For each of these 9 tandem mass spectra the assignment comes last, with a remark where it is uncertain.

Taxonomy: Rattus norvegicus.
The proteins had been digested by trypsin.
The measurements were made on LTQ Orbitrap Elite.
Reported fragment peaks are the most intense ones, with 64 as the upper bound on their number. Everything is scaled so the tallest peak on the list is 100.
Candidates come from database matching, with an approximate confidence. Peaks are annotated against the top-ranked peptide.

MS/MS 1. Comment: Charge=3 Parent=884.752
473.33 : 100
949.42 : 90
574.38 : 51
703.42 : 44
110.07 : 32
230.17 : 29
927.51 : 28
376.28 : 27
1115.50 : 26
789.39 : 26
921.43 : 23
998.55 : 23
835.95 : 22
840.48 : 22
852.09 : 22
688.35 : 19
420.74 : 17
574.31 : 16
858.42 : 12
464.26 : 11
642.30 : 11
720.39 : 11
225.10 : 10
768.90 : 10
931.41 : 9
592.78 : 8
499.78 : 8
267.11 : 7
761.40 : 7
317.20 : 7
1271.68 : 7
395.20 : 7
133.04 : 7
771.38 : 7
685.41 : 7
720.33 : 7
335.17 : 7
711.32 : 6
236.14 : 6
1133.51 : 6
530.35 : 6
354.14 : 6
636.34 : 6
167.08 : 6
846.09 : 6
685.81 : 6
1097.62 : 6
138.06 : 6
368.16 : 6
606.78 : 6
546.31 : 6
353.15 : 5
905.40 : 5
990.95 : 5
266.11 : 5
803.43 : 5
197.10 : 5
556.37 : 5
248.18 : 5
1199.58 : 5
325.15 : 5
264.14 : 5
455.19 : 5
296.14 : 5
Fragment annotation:
376.28 → y1
473.33 → y2
574.38 → y3
703.42 → y4
840.48 → y5
420.74 → y5^2
927.51 → y6
464.26 → y6^2
998.55 → y7
499.78 → y7^2
1097.62 → y8
1271.68 → y10
636.34 → y10^2
720.39 → y12^2
317.20 → b1
574.31 → b3
688.35 → b4
789.39 → b5
949.42 → b6
556.37 → y3-H2O
685.41 → y4-H2O
803.43 → y14-H3PO4^2
771.38 → b5-H2O
931.41 → b6-H2O
1115.50 → b8-H3PO4
990.95 → b17-H3PO4^2
546.31 → a3
761.40 → a5
921.43 → a6
852.09 → precursor-H3PO4^3
197.10 → internal SH-CO
225.10 → internal SH
267.11 → internal HE
296.14 → internal ASH
354.14 → internal SHE
368.16 → internal HET
455.19 → internal SHET
110.07 → imm H
133.04 → imm C(cam)
230.17 → whole tag
Best match: (tmt)-SQENTC(cam)PS(ph)PASSVASHETPK(tmt)
Confidence: 99%
Backbone bonds with an ion: 15 of 19 | Protein: Synergin gamma (Synrg, Q9JKC9) | Position in protein: 1014-1033

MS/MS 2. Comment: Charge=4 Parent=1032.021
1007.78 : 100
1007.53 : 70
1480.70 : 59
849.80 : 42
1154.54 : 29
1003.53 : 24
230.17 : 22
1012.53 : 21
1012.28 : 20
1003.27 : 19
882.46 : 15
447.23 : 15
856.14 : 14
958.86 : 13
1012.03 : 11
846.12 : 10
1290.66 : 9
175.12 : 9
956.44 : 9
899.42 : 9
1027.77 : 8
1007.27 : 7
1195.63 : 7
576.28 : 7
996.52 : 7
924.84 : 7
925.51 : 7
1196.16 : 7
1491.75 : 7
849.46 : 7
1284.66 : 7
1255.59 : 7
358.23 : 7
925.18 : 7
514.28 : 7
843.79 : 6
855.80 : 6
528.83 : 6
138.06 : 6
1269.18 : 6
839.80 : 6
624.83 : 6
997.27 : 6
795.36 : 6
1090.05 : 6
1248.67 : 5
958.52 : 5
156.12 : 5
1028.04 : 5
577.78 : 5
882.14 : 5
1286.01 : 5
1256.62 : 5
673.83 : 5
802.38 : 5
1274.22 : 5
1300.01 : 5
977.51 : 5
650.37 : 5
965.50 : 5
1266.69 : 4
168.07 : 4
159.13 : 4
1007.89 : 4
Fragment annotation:
175.12 → y1
447.23 → y4
576.28 → y5
802.38 → y7
899.42 → y8
956.44 → y9
1154.54 → y11
577.78 → y11^2
1255.59 → y12
1480.70 → y14
1090.05 → y18^2
846.12 → y19^3
1256.62 → y27^3
358.23 → b1
673.83 → b7^2
795.36 → b9^2
882.46 → b14^3
514.28 → b3-H3PO4
1248.67 → b7-H3PO4
624.83 → b7-H3PO4^2
1491.75 → b9-H3PO4
1007.53 → precursor-H3PO4^4
230.17 → whole tag
1007.78 → precursor-H3PO4^4+i
Best match: (tmt)-QS(ph)SFK(tmt)DDQDK(tmt)PEK(tmt)DPQTPTGPPEEGSQR
Confidence: 55%
Other contenders: (tmt)-QSS(ph)FK(tmt)DDQDK(tmt)PEK(tmt)DPQTPTGPPEEGSQR 40%
Protein: Crystallin beta-gamma domain containing 3 (Crybg3, M0RDY6) | Position in protein: 142-169

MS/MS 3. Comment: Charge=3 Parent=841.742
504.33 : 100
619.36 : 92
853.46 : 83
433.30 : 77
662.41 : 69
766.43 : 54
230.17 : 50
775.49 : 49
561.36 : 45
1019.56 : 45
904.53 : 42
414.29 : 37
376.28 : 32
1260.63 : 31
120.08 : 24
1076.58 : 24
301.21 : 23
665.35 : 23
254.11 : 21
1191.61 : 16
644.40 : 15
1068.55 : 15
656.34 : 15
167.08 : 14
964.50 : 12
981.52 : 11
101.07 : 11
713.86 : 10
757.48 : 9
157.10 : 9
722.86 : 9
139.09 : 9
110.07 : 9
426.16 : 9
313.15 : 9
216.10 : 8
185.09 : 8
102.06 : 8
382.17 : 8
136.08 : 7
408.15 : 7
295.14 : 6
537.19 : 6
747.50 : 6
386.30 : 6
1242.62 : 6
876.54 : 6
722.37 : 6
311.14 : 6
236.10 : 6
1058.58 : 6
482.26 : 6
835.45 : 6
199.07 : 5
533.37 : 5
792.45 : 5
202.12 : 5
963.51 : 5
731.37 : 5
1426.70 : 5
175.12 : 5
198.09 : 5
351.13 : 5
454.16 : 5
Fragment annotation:
376.28 → y1
433.30 → y2
504.33 → y3
619.36 → y4
766.43 → y5
853.46 → y6
981.52 → y7
1068.55 → y8
301.21 → b1
414.29 → b2
561.36 → b3
662.41 → b4
775.49 → b5
904.53 → b6
1019.56 → b7
1076.58 → b8
1191.61 → b9
835.45 → y6-H2O
963.51 → y7-H2O
964.50 → y7-NH3
482.26 → y7-H2O^2
644.40 → b4-H2O
757.48 → b5-H2O
1058.58 → b8-H2O
1260.63 → b10-H3PO4
386.30 → a2
533.37 → a3
747.50 → a5
876.54 → a6
157.10 → internal PS-CO
167.08 → internal PS-H2O
185.09 → internal PS
198.09 → internal SQ-H2O
216.10 → internal SQ
295.14 → internal PSQ-H2O
313.15 → internal PSQ
101.07 → imm Q
102.06 → imm E
120.08 → imm F
230.17 → whole tag
Best match: (tmt)-ALFTLEDGDS(ph)PSQSFDAGK(tmt)
Confidence: 99%
Backbone bonds with an ion: 17 of 18 | Protein: Ribosomal protein S6 kinase delta-1 (Rps6kc1, A0A0G2KB60) | Position in protein: 626-644

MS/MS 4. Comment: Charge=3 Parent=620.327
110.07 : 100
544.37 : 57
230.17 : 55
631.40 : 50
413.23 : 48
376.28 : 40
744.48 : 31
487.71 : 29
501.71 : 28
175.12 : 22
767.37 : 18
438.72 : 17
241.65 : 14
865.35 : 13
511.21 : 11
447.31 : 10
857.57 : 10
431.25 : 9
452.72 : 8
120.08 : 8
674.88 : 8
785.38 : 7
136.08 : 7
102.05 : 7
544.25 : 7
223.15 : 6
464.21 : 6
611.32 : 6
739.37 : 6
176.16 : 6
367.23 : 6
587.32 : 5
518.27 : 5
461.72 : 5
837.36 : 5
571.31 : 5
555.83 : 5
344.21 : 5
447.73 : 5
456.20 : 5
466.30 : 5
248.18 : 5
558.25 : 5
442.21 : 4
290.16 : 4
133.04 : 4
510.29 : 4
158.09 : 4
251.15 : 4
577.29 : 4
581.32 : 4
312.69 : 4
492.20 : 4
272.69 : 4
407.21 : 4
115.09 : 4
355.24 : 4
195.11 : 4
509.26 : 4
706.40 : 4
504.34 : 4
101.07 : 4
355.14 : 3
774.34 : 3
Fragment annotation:
376.28 → y1
447.31 → y2
544.37 → y3
272.69 → y3^2
631.40 → y4
744.48 → y5
857.57 → y6
674.88 → y10^2
344.21 → b2
511.21 → b3
865.35 → b6
501.71 → b7^2
558.25 → b8^2
413.23 → b3-H3PO4
510.29 → b4-H3PO4
767.37 → b6-H3PO4
452.72 → b7-H3PO4^2
509.26 → b8-H3PO4^2
195.11 → internal PP
223.15 → internal HL-CO
251.15 → internal HL
355.14 → internal PPC(cam)
492.20 → internal PPC(cam)H
110.07 → imm H
133.04 → imm C(cam)
230.17 → whole tag
Best match: (tmt)-GGS(ph)PPC(cam)HLLSPAK(tmt)
Confidence: 99%
Backbone bonds with an ion: 9 of 12 | Protein: Shroom family member 3 (Shroom3, A0ABK0LXV9) | Position in protein: 229-241

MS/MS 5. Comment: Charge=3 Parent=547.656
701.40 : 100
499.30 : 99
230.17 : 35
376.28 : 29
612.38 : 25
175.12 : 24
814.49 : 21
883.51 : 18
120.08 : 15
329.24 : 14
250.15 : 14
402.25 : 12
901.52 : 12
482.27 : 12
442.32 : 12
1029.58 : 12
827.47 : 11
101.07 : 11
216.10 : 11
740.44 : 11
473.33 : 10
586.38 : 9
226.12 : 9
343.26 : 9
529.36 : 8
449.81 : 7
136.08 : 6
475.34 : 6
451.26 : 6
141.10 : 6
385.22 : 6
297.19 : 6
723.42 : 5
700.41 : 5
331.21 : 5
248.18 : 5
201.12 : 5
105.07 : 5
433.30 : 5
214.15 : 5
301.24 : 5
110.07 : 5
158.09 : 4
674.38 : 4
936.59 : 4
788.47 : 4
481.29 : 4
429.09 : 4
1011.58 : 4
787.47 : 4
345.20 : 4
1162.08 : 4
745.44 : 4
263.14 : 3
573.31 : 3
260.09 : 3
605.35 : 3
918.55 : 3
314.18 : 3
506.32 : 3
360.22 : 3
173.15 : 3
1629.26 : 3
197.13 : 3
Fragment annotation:
175.12 → y1
331.21 → y3
402.25 → y4
499.30 → y5
250.15 → y5^2
612.38 → y6
740.44 → y7
827.47 → y8
329.24 → b1
442.32 → b2
529.36 → b3
586.38 → b4
701.40 → b5
814.49 → b6
901.52 → b7
1029.58 → b8
158.09 → y1-NH3
314.18 → y3-NH3
385.22 → y4-NH3
482.27 → y5-NH3
883.51 → b7-H2O
1011.58 → b8-H2O
301.24 → a1
201.12 → internal LS
216.10 → internal SQ
226.12 → internal PAG
260.09 → internal SGD
101.07 → imm Q
230.17 → whole tag
Best match: (tmt)-VLSGDLSQLPAGVR
Confidence: 99%
Backbone bonds with an ion: 12 of 13

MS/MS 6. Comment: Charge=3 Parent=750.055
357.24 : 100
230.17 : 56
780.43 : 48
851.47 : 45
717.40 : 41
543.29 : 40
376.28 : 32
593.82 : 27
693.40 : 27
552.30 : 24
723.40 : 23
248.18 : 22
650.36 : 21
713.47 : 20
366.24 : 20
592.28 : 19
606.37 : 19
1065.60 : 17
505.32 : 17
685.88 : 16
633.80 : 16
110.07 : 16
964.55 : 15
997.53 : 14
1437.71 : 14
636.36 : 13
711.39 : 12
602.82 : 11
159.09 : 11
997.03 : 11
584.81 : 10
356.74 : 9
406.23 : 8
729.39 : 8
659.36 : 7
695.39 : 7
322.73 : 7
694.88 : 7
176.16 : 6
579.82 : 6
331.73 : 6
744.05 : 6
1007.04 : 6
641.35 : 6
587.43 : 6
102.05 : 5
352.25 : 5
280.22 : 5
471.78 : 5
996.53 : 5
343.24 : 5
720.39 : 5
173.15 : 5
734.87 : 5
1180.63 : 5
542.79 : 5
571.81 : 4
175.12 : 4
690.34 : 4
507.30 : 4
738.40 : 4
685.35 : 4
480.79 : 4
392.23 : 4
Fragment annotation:
376.28 → y1
505.32 → y2
606.37 → y3
693.40 → y4
780.43 → y5
851.47 → y6
964.55 → y7
1065.60 → y8
1180.63 → y9
1437.71 → y11
587.43 → b1
322.73 → b2^2
406.23 → b3^2
592.28 → b6^2
734.87 → b9^2
713.47 → b3-H3PO4
357.24 → b3-H3PO4^2
543.29 → b6-H3PO4^2
593.82 → b7-H3PO4^2
633.80 → b7-H2O^2
650.36 → b8-H3PO4^2
690.34 → b8-H2O^2
685.88 → b9-H3PO4^2
729.39 → b10-H3PO4^2
717.40 → precursor-H3PO4^3
744.05 → precursor-H2O^3
102.05 → imm E
230.17 → whole tag
Best match: (tmt)-K(tmt)GS(ph)PC(cam)DTLASSTEK(tmt)
Confidence: 99%
Backbone bonds with an ion: 12 of 13

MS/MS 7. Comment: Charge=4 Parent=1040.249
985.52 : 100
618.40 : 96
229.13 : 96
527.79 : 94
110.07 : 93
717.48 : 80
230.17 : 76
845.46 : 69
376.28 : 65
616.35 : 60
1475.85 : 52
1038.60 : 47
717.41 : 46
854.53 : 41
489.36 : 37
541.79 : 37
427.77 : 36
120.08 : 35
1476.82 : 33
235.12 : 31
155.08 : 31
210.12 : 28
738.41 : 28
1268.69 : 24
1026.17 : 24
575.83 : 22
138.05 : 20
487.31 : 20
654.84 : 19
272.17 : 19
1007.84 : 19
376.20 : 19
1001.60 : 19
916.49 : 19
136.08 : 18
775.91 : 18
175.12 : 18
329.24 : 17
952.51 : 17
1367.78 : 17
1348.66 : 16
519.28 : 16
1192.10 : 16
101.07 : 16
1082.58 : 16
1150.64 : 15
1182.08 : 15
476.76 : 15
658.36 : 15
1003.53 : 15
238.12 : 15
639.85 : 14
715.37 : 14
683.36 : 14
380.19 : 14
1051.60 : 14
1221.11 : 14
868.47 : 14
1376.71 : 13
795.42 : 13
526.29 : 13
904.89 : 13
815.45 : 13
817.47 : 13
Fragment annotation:
376.28 → y1
489.36 → y2
618.40 → y3
854.53 → y5
427.77 → y5^2
1001.60 → y6
738.41 → y10^2
1192.10 → y19^2
329.24 → b1
487.31 → b3
616.35 → b4
845.46 → b6
916.49 → b7
985.52 → b8-H3PO4
1082.58 → b9-H3PO4
817.47 → a6
155.08 → internal GP
101.07 → imm Q
110.07 → imm H
120.08 → imm F
230.17 → whole tag
Best match: (tmt)-VSAETQAS(ph)PPEGPGTGPSEEGHEAAPEFTFHVEIK(tmt)
Confidence: 85%
Other contenders: something unlisted 15%
Backbone bonds with an ion: 12 of 34 | Protein: Microtubule-associated protein tau (Mapt, P19332) | Position in protein: 271-305

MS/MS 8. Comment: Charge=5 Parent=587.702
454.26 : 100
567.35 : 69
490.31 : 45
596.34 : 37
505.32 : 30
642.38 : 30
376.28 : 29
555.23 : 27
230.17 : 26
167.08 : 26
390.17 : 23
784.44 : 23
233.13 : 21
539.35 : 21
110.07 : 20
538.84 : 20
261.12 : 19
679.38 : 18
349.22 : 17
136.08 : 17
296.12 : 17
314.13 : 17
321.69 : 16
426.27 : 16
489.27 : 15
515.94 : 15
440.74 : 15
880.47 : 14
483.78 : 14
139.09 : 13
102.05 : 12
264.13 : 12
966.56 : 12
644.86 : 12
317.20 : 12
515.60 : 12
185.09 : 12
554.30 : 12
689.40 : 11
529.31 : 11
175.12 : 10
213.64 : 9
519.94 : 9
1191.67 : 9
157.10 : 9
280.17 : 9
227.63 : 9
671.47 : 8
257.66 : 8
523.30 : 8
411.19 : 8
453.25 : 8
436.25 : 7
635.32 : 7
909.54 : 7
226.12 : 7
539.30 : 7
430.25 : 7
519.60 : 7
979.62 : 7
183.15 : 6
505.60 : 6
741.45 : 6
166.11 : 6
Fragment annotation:
376.28 → y1
505.32 → y2
642.38 → y3
321.69 → y3^2
741.45 → y4
909.54 → y6
966.56 → y7
483.78 → y7^2
1191.67 → y9
596.34 → y9^2
644.86 → y10^2
430.25 → y10^3
317.20 → b1
454.26 → b2
227.63 → b2^2
567.35 → b3
880.47 → b6
440.74 → b6^2
489.27 → b7^2
635.32 → b9^2
539.30 → y8-NH3^2
679.38 → y11-H3PO4^2
784.44 → y13-H3PO4^2
436.25 → b2-H2O
426.27 → a2
539.35 → a3
157.10 → internal PS-CO
167.08 → internal PS-H2O
185.09 → internal PS
226.12 → internal PQ
233.13 → internal PY-CO
261.12 → internal PY
296.12 → internal PSE-H2O
314.13 → internal PSE
390.17 → internal EPY
411.19 → internal PSEP
102.05 → imm E
110.07 → imm H
136.08 → imm Y
230.17 → whole tag
Best match: (tmt)-SHIPSEPYEPIS(ph)PPQGPAVHEK(tmt)
Confidence: 99%
Backbone bonds with an ion: 14 of 21 | Protein: Nuclear receptor corepressor 1 (Ncor1, Q9WUB5) | Position in protein: 234-255

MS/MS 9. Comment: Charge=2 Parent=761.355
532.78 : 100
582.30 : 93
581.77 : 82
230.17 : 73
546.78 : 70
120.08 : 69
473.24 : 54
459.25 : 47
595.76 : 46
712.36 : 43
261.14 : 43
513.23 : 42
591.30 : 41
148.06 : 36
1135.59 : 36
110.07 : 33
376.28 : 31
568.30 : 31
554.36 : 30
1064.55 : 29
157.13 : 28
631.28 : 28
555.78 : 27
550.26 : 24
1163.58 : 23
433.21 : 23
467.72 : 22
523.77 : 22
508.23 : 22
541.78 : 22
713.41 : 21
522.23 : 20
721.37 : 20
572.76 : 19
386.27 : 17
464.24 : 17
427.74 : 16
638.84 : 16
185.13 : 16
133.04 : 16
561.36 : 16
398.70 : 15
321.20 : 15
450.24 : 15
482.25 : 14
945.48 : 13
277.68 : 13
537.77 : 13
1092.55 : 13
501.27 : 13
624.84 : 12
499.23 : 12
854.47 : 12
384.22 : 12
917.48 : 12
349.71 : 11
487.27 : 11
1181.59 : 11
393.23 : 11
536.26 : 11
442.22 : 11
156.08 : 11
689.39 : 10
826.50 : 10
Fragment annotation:
148.06 → y1
261.14 → y2
386.27 → b1
398.70 → b5^2
442.22 → b6^2
522.23 → b7^2
595.76 → b8^2
631.28 → b9^2
554.36 → b3-H3PO4
349.71 → b5-H3PO4^2
393.23 → b6-H3PO4^2
433.21 → b6-H2O^2
945.48 → b7-H3PO4
473.24 → b7-H3PO4^2
513.23 → b7-H2O^2
1092.55 → b8-H3PO4
546.78 → b8-H3PO4^2
1163.58 → b9-H3PO4
582.30 → b9-H3PO4^2
638.84 → b10-H3PO4^2
712.36 → precursor-H3PO4^2
157.13 → internal AL-CO
185.13 → internal AL
120.08 → imm F
133.04 → imm C(cam)
230.17 → whole tag
Best match: (tmt)-RVS(ph)SGSC(cam)FALE
Confidence: 90%
Other contenders: (tmt)-RVSS(ph)GSC(cam)FALE 5%
Backbone bonds with an ion: 7 of 10 | Protein: Mitochondrial carrier homolog 1 (Mtch1, B0BN30) | Position in protein: 379-389